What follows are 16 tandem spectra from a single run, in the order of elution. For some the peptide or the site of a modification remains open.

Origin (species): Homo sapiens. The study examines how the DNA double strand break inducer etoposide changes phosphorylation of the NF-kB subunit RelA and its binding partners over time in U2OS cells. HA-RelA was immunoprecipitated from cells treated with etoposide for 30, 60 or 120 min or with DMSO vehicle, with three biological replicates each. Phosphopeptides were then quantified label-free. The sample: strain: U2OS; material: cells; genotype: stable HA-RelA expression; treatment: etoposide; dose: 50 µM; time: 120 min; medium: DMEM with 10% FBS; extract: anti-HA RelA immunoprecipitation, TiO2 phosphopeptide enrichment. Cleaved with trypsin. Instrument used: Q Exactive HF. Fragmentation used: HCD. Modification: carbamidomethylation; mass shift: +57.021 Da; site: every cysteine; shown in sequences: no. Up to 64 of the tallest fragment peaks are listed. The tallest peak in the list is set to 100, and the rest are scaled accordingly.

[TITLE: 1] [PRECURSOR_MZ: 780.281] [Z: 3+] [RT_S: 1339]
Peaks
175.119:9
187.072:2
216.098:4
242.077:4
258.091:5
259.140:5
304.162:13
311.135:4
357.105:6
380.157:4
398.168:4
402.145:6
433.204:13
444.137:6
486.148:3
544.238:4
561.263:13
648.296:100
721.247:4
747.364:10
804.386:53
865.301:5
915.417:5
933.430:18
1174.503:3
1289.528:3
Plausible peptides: {"SGPCSSSSDSDS(ph)GDEGVSQEER": "80%", "SGPCSSSSDS(ph)DSGDEGVSQEER": "10%"}
Protein's organism: Homo sapiens
Labelled peaks for the first candidate: 175.119 (y1+) | 187.072 (internal-EG) | 216.098 (internal-SQ) | 258.091 (internal-PC) | 304.162 (y2+) | 402.145 (b4+) | 433.204 (y3+) | 544.238 (y4-NH3+) | 561.263 (y4+) | 648.296 (y5+) | 747.364 (y6+) | 804.386 (y7+) | 865.301 (b9+) | 915.417 (y8-H2O+) | 933.430 (y8+) | 1174.503 (y11-H3PO4+) | 1289.528 (y12-H3PO4+)

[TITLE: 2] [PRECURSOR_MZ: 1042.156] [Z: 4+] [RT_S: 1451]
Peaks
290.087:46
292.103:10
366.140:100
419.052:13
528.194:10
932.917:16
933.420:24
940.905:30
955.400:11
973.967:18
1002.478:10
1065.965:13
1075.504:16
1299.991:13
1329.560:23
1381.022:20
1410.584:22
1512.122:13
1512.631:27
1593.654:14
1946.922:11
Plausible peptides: unassigned

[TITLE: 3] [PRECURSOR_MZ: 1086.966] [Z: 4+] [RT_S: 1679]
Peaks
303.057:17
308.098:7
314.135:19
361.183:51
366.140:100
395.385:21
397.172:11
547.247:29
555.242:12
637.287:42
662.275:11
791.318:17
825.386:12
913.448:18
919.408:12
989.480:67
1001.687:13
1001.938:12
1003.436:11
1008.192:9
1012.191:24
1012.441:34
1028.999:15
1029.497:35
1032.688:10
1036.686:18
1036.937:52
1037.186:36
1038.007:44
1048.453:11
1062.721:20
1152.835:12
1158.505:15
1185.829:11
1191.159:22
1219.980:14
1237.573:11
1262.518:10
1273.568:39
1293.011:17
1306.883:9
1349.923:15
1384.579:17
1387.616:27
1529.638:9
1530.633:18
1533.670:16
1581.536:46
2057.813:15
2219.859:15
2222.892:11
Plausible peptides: no confident match

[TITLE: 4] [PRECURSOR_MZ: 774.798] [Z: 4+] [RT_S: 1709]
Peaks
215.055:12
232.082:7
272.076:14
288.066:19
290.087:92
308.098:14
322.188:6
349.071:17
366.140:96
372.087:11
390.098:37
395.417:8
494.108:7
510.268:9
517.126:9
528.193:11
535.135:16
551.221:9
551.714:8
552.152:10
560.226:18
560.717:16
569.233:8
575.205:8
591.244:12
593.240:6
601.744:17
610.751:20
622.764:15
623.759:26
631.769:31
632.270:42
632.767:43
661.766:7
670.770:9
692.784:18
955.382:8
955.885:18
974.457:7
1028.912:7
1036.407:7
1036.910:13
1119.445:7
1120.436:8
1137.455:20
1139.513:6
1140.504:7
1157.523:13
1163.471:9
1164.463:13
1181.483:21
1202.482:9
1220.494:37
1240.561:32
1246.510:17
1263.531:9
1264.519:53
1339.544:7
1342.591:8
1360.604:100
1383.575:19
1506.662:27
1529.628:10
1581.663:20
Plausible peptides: not identified

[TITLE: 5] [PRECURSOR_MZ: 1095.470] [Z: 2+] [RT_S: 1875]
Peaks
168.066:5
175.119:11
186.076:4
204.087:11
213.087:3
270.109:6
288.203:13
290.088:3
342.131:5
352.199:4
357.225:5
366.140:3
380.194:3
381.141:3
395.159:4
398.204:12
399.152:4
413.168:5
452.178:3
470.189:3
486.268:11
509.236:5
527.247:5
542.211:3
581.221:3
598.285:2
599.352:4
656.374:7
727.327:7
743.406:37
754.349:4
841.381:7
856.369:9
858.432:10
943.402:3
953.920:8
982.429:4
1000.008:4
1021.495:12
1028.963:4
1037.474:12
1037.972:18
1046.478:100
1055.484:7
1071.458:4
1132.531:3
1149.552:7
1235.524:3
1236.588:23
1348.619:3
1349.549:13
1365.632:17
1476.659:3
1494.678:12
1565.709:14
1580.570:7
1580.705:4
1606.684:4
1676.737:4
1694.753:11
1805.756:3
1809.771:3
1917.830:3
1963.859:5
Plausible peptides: {"KGPDEAEESQYDSGIES(ph)LR": "99%"}
Mods: phosphorylation on S17 | Chemical formula: C87H137N24O40P | Protein's organism: Homo sapiens | Order not shown by the fragments: K1-D4, Y11-D12, G14-I15, E16-S17
Labelled peaks: 175.119 (y1+) | 213.087 (internal-PD) | 270.109 (internal-GPD) | 288.203 (y2+) | 342.131 (internal-PDE) | 357.225 (y3-H3PO4+) | 380.194 (b4-H2O+) | 398.204 (b4+) | 399.152 (internal-GPDE) | 413.168 (internal-PDEA) | 486.268 (y4-H3PO4+) | 509.236 (b5-H2O+) | 527.247 (b5+) | 542.211 (internal-PDEAE) | 598.285 (b6+) | 599.352 (y5-H3PO4+) | 656.374 (y6-H3PO4+) | 727.327 (b7+) | 743.406 (y7-H3PO4+) | 754.349 (y6+) | 841.381 (y7+) | 856.369 (b8+) | 858.432 (y8-H3PO4+) | 943.402 (b9+) | 953.920 (y17-H3PO4++) | 982.429 (y18-H3PO4++) | 1021.495 (y9-H3PO4+) | 1046.478 (prec-H3PO4++) | 1071.458 (b10+) | 1149.552 (y10-H3PO4+) | 1236.588 (y11-H3PO4+) | 1349.549 (b12+) | 1365.632 (y12-H3PO4+) | 1494.678 (y13-H3PO4+) | 1565.709 (y14-H3PO4+) | 1606.684 (b15+) | 1694.753 (y15-H3PO4+) | 1809.771 (y16-H3PO4+) | 1917.830 (b18-H3PO4+) | 1963.859 (y18-H3PO4+)

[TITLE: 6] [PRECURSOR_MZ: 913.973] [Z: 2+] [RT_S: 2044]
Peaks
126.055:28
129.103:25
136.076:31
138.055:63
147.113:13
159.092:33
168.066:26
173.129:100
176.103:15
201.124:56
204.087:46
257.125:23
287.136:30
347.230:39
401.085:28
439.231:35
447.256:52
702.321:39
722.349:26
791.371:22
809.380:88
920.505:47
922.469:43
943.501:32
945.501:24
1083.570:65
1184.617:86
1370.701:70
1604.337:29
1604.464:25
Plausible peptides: {"TVAGGAWTYNTTSAVTVK": "90%"}
Mods: none | Chemical formula: C81H127N21O27 | Protein's organism: Homo sapiens | Order not shown by the fragments: T1-V2, A3-A6, N10-V15, T16-V17
Labelled peaks: 129.103 (y1-H2O+) | 136.076 (imm Y) | 147.113 (y1+) | 159.092 (imm W) | 173.129 (a2+) | 201.124 (b2+) | 257.125 (internal-AGGA) | 347.230 (y3+) | 439.231 (b6-H2O+) | 920.505 (y9+) | 1083.570 (y10+) | 1184.617 (y11+) | 1370.701 (y12+)

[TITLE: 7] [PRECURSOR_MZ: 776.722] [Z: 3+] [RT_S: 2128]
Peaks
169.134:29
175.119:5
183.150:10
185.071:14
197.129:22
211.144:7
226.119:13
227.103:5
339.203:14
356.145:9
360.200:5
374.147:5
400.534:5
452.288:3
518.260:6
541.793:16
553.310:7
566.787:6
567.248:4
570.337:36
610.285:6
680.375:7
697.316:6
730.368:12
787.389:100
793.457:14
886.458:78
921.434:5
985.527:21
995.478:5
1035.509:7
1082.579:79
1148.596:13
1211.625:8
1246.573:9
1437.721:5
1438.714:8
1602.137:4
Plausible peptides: {"LPQLSKGS(ph)PEEPVVGCPLGQR": "85%", "LPQLS(ph)KGSPEEPVVGCPLGQR": "15%"}
Mods: phosphorylation on S8 | Chemical formula: C97H163N28O34PS | Protein's organism: Homo sapiens | Order not shown by the fragments: L1-P2, S5-S8, P9-E10, P17-L18, G19-Q20
Labelled peaks for the first candidate: 169.134 (internal-PV-CO) | 175.119 (y1+) | 183.150 (a2+) | 197.129 (internal-PV) | 211.144 (b2+) | 226.119 (internal-PQ) | 227.103 (internal-PE) | 339.203 (b3+) | 356.145 (internal-PEE) | 360.200 (y3+) | 452.288 (b4+) | 541.793 (y10++) | 553.310 (y5-NH3+) | 570.337 (y5+) | 730.368 (y6+) | 787.389 (y7+) | 793.457 (b8-H3PO4+) | 886.458 (y8+) | 985.527 (y9+) | 995.478 (y18++) | 1082.579 (y10+) | 1148.596 (b11-H3PO4+) | 1211.625 (y11+) | 1246.573 (b11+) | 1437.721 (y13+) | 1438.714 (y13+ isotope)

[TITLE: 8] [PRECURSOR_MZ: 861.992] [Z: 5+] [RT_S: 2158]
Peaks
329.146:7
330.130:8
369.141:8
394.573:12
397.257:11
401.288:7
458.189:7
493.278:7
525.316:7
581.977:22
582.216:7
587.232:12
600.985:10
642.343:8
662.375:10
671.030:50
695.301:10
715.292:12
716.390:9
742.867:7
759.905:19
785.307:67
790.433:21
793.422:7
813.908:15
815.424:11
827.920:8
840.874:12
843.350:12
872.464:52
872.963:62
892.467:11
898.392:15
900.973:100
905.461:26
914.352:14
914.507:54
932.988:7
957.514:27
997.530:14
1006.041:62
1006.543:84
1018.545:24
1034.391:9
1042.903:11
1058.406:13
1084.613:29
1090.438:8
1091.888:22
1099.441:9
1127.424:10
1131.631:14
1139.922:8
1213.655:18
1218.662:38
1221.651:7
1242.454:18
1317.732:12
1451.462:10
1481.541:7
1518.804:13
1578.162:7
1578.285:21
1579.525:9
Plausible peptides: {"GAAEEEQQDSGS(ph)EPRGDEDDIPLGPQSNVSLLDQHQHLK": "55%", "GAAEEEQQDS(ph)GSEPRGDEDDIPLGPQSNVSLLDQHQHLK": "45%"}
Protein's organism: Homo sapiens
Labelled peaks for the first candidate: 329.146 (b4+) | 330.130 (internal-AEE) | 397.257 (y3+) | 458.189 (b5+) | 493.278 (internal-PLGPQ) | 525.316 (y4+) | 581.977 (y15+++) | 587.232 (b6+) | 600.985 (y16+++) | 662.375 (y5+) | 671.030 (y18+++) | 715.292 (b7+) | 716.390 (y12++) | 759.905 (y13++) | 790.433 (y6+) | 815.424 (y14-NH3++) | 843.350 (b8+) | 872.464 (y15++) | 872.963 (y15++ isotope) | 892.467 (y16-NH3++) | 900.973 (y16++) | 905.461 (y7+) | 957.514 (y17++) | 997.530 (y18-NH3++) | 1006.041 (y18++) | 1006.543 (y18++ isotope) | 1018.545 (y8+) | 1042.903 (b20-H3PO4++) | 1091.888 (b20++) | 1099.441 (b21-H3PO4++) | 1131.631 (y9+) | 1139.922 (b21-NH3++) | 1218.662 (y10+) | 1317.732 (y11+) | 1518.804 (y13+)

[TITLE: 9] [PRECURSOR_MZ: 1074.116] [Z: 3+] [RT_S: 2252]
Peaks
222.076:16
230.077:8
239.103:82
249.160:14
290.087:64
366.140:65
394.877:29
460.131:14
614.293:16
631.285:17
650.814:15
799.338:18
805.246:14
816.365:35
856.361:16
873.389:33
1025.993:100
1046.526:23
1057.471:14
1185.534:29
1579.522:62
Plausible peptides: {"FPSGNQGGAGPSQGSGGGTGGSVYTEDNDDDLYG": "60%"}
Labelled peaks: 239.103 (y2+) | 460.131 (internal-DNDD) | 631.285 (b6+) | 799.338 (b9-NH3+) | 816.365 (b9+) | 856.361 (b10-NH3+) | 873.389 (b10+) | 1057.471 (b12+) | 1185.534 (b13+)

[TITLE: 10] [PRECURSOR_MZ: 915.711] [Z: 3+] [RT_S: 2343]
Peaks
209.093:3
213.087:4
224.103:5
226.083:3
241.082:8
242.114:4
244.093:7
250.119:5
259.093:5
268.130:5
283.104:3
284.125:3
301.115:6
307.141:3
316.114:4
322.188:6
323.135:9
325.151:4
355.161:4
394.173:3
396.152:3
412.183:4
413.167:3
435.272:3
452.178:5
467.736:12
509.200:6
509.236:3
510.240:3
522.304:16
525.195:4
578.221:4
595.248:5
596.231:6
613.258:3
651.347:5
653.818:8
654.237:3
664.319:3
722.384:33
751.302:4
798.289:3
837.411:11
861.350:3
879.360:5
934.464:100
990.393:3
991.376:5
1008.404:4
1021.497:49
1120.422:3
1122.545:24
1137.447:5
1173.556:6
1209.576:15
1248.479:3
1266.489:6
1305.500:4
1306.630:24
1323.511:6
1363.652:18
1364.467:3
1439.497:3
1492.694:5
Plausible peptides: {"QPNEGSSS(ph)QEEEGPSTSPDAESLFR": "55%", "QPNEGSS(ph)SQEEEGPSTSPDAESLFR": "45%"}
Protein's organism: Homo sapiens
Labelled peaks for the first candidate: 209.093 (b2-NH3+) | 213.087 (internal-PD) | 224.103 (internal-GPS-H2O) | 226.083 (internal-NE-H2O) | 241.082 (internal-EE-H2O) | 242.114 (internal-GPS) | 244.093 (internal-NE) | 259.093 (internal-EE) | 283.104 (internal-NEG-H2O) | 284.125 (internal-EGP) | 301.115 (internal-NEG) | 316.114 (internal-EEG) | 322.188 (y2+) | 323.135 (b3-NH3+) | 413.167 (internal-EEGP) | 435.272 (y3+) | 452.178 (b4-NH3+) | 467.736 (y8++) | 509.200 (b5-NH3+) | 522.304 (y4+) | 595.248 (b6-H2O+) | 596.231 (b6-NH3+) | 613.258 (b6+) | 651.347 (y5+) | 653.818 (y12++) | 722.384 (y6+) | 837.411 (y7+) | 934.464 (y8+) | 1021.497 (y9+) | 1122.545 (y10+) | 1209.576 (y11+) | 1306.630 (y12+) | 1363.652 (y13+) | 1364.467 (b12-H2O+) | 1439.497 (b13+) | 1492.694 (y14+)

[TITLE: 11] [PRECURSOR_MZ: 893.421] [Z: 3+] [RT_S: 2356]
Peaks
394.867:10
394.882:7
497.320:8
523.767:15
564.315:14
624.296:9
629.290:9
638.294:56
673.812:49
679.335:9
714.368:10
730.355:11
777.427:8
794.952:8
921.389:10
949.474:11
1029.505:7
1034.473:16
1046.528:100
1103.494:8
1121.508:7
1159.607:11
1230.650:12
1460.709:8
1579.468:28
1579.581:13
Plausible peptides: unassigned

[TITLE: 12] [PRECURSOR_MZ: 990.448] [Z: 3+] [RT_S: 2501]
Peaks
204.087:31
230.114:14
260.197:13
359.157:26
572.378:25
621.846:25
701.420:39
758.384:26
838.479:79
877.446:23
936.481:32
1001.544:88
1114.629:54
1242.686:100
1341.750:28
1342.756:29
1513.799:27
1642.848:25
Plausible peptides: {"SVGDES(ph)WEQTQEGDVGALYHEQLALK": "85%"}
Mods: phosphorylation on S6 | Chemical formula: C125H190N33O49P | Protein's organism: Homo sapiens | Order not shown by the fragments: S1-D4, E5-Q9, T10-Q11, G13-D14, G16-A17, Q22-A24, L25-K26
Labelled peaks: 230.114 (internal-QT) | 260.197 (y2+) | 359.157 (b4+) | 572.378 (y5+) | 621.846 (y11++) | 701.420 (y6+) | 838.479 (y7+) | 877.446 (y16-NH3++) | 936.481 (y17++) | 1001.544 (y8+) | 1114.629 (y9+) | 1242.686 (y11+) | 1341.750 (y12+) | 1342.756 (y12+ isotope) | 1513.799 (y14+) | 1642.848 (y15+)

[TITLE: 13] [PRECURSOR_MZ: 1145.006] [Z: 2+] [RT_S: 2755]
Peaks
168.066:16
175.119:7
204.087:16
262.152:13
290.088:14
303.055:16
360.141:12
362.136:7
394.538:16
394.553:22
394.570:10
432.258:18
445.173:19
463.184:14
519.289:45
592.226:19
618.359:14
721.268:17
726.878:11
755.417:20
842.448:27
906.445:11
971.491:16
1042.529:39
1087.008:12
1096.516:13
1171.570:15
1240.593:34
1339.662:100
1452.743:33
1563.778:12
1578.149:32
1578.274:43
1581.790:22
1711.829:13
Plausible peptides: {"ESYTEEIVS(ph)EAESHVSGISR": "99%"}
Mods: phosphorylation on S9 | Chemical formula: C92H146N25O41P | Protein's organism: Homo sapiens | Order not shown by the fragments: E1-S9, G17-I18
Labelled peaks: 175.119 (y1+) | 262.152 (y2+) | 360.141 (internal-TEE) | 362.136 (b3-H2O+) | 432.258 (y4+) | 463.184 (b4-H2O+) | 519.289 (y5+) | 592.226 (b5-H2O+) | 618.359 (y6+) | 721.268 (b6-H2O+) | 726.878 (y14-H3PO4++) | 755.417 (y7+) | 842.448 (y8+) | 906.445 (y17-H3PO4++) | 971.491 (y9+) | 1042.529 (y10+) | 1171.570 (y11+) | 1240.593 (y12-H3PO4+) | 1339.662 (y13-H3PO4+) | 1452.743 (y14-H3PO4+) | 1581.790 (y15-H3PO4+)

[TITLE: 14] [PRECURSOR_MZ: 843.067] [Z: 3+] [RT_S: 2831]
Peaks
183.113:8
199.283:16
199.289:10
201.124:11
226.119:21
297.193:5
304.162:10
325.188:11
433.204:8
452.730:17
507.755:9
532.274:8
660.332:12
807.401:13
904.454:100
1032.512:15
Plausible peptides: {"EVPQVSYLDS(ph)PSLQPFQVEER": "60%", "EVPQVS(ph)YLDSPSLQPFQVEER": "15%", "EVPQVSYLDSPS(ph)LQPFQVEER": "10%"}
Protein's organism: Homo sapiens
Labelled peaks for the first candidate: 201.124 (a2+) | 226.119 (internal-PQ) | 304.162 (y2+) | 325.188 (internal-VPQ) | 433.204 (y3+) | 452.730 (y7++) | 507.755 (y8-H2O++) | 532.274 (y4+) | 660.332 (y5+) | 807.401 (y6+) | 904.454 (y7+) | 1032.512 (y8+)

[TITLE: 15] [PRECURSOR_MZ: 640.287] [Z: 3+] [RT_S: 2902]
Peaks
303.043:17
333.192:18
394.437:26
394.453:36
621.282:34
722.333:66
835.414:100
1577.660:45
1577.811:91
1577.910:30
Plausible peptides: {"DSLSS(ph)PGNFVLTCQWK": "60%", "DSLS(ph)SPGNFVLTCQWK": "15%", "DS(ph)LSSPGNFVLTCQWK": "10%"}
Protein's organism: Homo sapiens
Labelled peaks for the first candidate: 333.192 (y2+) | 621.282 (y4+) | 722.333 (y5+) | 835.414 (y6+)

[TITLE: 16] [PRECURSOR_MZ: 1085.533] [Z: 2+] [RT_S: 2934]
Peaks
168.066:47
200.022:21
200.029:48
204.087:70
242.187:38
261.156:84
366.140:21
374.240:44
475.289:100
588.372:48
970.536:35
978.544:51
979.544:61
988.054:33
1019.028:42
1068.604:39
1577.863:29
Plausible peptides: {"KLSFTES(ph)LTS(ph)GASLLTLNK": "15%", "KLSFTESLT(ph)S(ph)GASLLTLNK": "10%", "KLSFTES(ph)LT(ph)SGASLLTLNK": "10%", "KLSFTESLTS(ph)GAS(ph)LLTLNK": "10%"}
Labelled peaks for the first candidate: 242.187 (b2+) | 261.156 (y2+) | 374.240 (y3+) | 475.289 (y4+) | 588.372 (y5+)